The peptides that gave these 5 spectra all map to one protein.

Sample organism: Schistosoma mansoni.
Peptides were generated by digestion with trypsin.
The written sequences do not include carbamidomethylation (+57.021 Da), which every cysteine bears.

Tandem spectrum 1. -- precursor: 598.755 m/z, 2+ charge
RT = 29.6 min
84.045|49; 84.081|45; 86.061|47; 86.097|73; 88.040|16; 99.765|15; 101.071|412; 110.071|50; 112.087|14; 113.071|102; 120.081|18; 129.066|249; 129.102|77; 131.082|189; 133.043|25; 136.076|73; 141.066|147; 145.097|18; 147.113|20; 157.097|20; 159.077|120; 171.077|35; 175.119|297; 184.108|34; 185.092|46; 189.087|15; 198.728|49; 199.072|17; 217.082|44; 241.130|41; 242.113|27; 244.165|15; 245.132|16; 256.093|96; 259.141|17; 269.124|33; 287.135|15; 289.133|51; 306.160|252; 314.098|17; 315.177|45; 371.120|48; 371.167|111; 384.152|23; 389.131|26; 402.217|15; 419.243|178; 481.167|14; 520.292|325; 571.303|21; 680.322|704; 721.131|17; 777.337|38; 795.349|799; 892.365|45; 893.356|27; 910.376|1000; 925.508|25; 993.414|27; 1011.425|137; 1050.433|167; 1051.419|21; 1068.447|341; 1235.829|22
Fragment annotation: 175.119: y1+, 306.160: y2+, 419.243: y3+, 520.292: y4+, 680.322: y5+, 795.349: y6+, 910.376: y7+, 1011.425: y8+, 1068.447: y9+, 129.066: b2+, 287.135: b4+, 289.133: y2-NH3+, 402.217: y3-NH3+, 777.337: y6-H2O+, 892.365: y7-H2O+, 893.356: y7-NH3+, 993.414: y8-H2O+, 1050.433: y9-H2O+, 1051.419: y9-NH3+, 269.124: b4-H2O+, 384.152: b5-H2O+, 101.071: a2+, 259.141: a4+, 131.082: int GT-CO, 141.066: int GT-H2O, 159.077: int GT, 189.087: int TD-CO, 199.072: int TD-H2O, 217.082: int TD, 245.132: int LM, 389.131: int GTDD, 86.097: imm(L/I), 88.040: imm(D), 112.087: imm(R-NH3), 133.043: imm(C(cam))
Peptide: GAGTDDCTLMR
Assignment confidence: 99%

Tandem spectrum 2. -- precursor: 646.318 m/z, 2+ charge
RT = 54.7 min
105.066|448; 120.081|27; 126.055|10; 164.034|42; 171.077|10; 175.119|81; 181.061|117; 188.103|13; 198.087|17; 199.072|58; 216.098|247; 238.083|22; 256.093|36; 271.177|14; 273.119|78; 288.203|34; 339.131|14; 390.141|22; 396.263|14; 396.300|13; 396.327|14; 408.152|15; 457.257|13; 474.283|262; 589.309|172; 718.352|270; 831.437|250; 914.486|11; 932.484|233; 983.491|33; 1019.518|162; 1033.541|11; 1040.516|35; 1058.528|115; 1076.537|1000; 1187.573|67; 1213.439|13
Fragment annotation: 175.119: y1+, 288.203: y2+, 474.283: y3+, 589.309: y4+, 718.352: y5+, 831.437: y6+, 932.484: y7+, 1019.518: y8+, 1076.537: y9+, 216.098: b2+, 273.119: b3+, 271.177: y2-NH3+, 457.257: y3-NH3+, 1058.528: y9-H2O+, 1187.573: y10-NH3+, 198.087: b2-H2O+, 199.072: b2-NH3+, 256.093: b3-NH3+, 188.103: a2+
Peptide: SQGSTLEDWIR
Assignment confidence: 99%

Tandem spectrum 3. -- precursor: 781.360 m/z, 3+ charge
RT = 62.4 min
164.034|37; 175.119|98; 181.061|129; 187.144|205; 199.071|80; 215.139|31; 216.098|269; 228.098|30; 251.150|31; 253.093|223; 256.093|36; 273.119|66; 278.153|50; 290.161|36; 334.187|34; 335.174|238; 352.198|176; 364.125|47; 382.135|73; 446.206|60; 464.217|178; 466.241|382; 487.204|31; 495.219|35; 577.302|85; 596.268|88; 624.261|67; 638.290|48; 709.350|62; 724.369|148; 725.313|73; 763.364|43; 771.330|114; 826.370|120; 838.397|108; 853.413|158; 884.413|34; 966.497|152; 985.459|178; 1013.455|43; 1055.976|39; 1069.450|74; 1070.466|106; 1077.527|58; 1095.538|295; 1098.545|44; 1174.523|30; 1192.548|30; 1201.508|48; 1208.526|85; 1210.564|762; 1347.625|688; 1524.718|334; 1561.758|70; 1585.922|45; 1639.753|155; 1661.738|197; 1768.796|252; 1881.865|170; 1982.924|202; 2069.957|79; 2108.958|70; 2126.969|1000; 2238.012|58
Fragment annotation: 175.119: y1+, 466.241: y3+, 638.290: y5+, 725.313: y6+, 826.370: y7+, 1069.450: y9+, 1524.718: y12+, 1639.753: y13+, 1768.796: y14+, 1881.865: y15+, 1982.924: y16+, 2069.957: y17+, 2126.969: y18+, 216.098: b2+, 273.119: b3+, 1208.526: y10-NH3+, 2108.958: y18-H2O+, 2238.012: y19-NH3+, 199.071: b2-NH3+, 256.093: b3-NH3+
Peptide: SQGSTLEDWIRNETSGDYQR
Assignment confidence: 99%
Looks chimeric with: TLHDELEFIEGMK/2 at m/z 781.38, with 215.139: b2+, 278.153: y2+, 335.174: y3+, 352.198: b3+, 464.217: y4+, 577.302: y5+, 596.268: b5+, 709.350: b6+, 724.369: y6+, 838.397: b7+, 853.413: y7+, 966.497: y8+, 985.459: b8+, 1095.538: y9+, 1098.545: b9+, 1210.564: y10+, 1347.625: y11+

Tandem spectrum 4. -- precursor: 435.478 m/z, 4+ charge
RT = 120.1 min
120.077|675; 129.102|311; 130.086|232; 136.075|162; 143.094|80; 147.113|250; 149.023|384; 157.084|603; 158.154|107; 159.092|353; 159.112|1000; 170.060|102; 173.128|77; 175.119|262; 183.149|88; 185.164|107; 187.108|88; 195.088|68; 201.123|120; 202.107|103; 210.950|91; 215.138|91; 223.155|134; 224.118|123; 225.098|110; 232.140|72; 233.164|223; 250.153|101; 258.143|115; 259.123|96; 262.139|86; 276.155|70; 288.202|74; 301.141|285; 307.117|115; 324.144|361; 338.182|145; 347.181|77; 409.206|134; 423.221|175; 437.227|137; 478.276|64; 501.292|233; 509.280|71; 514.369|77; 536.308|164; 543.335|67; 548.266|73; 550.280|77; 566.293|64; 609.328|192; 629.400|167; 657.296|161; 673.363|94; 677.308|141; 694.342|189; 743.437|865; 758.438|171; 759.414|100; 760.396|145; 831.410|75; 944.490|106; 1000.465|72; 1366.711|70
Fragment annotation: 147.113: y1+, 276.155: y2+, 423.221: y3+, 536.308: y4+, 673.363: y5+, 760.396: y6+, 1366.711: y11+, 187.108: b2+, 129.102: y1-H2O+, 130.086: y1-NH3+, 258.143: y2-H2O+, 550.280: y9-NH3++, 159.112: a2+, 338.182: int SHL, 437.227: int WHL, 159.092: imm(W)
Peptide: SVWHLQEVSHLFEK
Assignment confidence: 99%

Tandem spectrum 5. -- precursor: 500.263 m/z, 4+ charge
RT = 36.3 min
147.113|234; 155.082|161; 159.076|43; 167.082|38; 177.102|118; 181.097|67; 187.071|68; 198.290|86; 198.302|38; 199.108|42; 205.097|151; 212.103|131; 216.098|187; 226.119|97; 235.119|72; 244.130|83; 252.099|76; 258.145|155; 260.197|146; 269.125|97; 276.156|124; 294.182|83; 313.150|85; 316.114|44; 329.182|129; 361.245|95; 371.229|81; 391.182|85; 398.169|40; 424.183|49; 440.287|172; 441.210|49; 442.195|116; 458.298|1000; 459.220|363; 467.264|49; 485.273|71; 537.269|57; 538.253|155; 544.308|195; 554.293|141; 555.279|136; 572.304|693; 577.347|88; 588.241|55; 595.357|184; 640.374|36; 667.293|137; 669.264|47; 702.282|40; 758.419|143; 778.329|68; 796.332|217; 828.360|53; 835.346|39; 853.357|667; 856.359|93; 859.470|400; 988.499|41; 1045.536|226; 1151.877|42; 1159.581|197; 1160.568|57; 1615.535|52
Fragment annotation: 147.113: y1+, 260.197: y2+, 361.245: y3+, 458.298: y4+, 595.357: y5+, 758.419: y6+, 859.470: y7+, 1045.536: y9+, 1159.581: y10+, 244.130: b2+, 459.220: b4+, 572.304: b5+, 440.287: y4-H2O+, 577.347: y5-H2O+, 226.119: b2-H2O+, 313.150: b3-H2O+, 441.210: b4-H2O+, 442.195: b4-NH3+, 554.293: b5-H2O+, 555.279: b5-NH3+, 544.308: a5+, 155.082: int GP, 159.076: int GE-CO, 181.097: int PT-H2O, 187.071: int GE, 199.108: int PT, 212.103: int PN, 216.098: int SQ, 235.119: int HP, 269.125: int GPN, 329.182: int SQI, 398.169: int PNGE
Peptide: DKSQIIGPNGETYHPTLK
Assignment confidence: 99%
Looks chimeric with: FGEEFDEK/2 at m/z 500.72, with 205.097: b2+, 276.156: y2+, 391.182: y3+, 538.253: y4+, 667.293: y5+, 796.332: y6+, 853.357: y7+

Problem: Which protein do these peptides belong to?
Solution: Annexin (A0A3Q0KHN3).

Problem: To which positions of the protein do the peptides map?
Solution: DKSQIIGPNGETYHPTLK (4-21), SVWHLQEVSHLFEK (235-248), GAGTDDCTLMR (294-304), SQGSTLEDWIR (324-334), SQGSTLEDWIRNETSGDYQR (324-343).

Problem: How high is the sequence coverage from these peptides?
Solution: 63 of 354 residues (18%).